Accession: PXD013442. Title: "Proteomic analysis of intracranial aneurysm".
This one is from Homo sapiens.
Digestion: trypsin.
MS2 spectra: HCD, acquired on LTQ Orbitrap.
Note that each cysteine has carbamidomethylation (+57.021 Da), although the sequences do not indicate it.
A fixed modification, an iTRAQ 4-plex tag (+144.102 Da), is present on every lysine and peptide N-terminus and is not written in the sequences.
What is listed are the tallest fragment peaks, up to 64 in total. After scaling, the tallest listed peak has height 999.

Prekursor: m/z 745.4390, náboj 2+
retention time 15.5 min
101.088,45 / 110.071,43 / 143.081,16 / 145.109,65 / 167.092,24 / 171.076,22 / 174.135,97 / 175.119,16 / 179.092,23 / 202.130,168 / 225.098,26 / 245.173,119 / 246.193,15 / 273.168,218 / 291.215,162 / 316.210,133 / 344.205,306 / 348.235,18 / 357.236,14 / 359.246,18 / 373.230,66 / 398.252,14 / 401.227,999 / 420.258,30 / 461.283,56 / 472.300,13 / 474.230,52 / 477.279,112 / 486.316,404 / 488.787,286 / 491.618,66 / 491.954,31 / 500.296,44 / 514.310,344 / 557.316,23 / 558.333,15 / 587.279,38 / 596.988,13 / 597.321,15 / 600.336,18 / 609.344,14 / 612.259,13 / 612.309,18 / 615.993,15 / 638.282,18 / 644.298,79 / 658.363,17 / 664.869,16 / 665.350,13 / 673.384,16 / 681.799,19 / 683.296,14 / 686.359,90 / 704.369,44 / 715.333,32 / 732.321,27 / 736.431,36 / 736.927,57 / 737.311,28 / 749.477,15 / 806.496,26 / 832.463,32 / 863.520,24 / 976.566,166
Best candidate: GAAGIP(+15.99)GGKGEK
How sure: probable, 90%
Could also be: -
Modified residues: oxidation on P6
Chemical formula: C56[13C]9H112N17[15N]3O19
Matched intensity: 81%
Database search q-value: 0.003
From protein: Collagen alpha-2(I) chain (COL1A2, P08123)
Protein positions: 646-657
Protein's organism: Homo sapiens
Observed mass: 1488.863 Da
Order not shown by the fragments: none
Peak assignments: int. AA = 143.081 | intact tag = 145.109 | int. P(+15.99)G = 171.076 | a1+ = 174.135 | b1+ = 202.130 | a2+ = 245.173 | b2+ = 273.168 | y1+ = 291.215 | a3+ = 316.210 | b3+ = 344.205 | a4+ = 373.230 | b4+ = 401.227 | y2+ = 420.258 | y3+ = 477.279 | a5+ = 486.316 | y7++ = 488.787 | int. P(+15.99)GGK = 500.296 | b5+ = 514.310 | int. P(+15.99)GGKG = 557.316 | b11++ = 600.336 | b6-H2O+ = 609.344 | int. P(+15.99)GGKGE = 686.359 | precursor-H2O++ = 736.431 | precursor-NH3++ = 736.927 | y4+ = 749.477 | y5+ = 806.496 | y6+ = 863.520 | y7+ = 976.566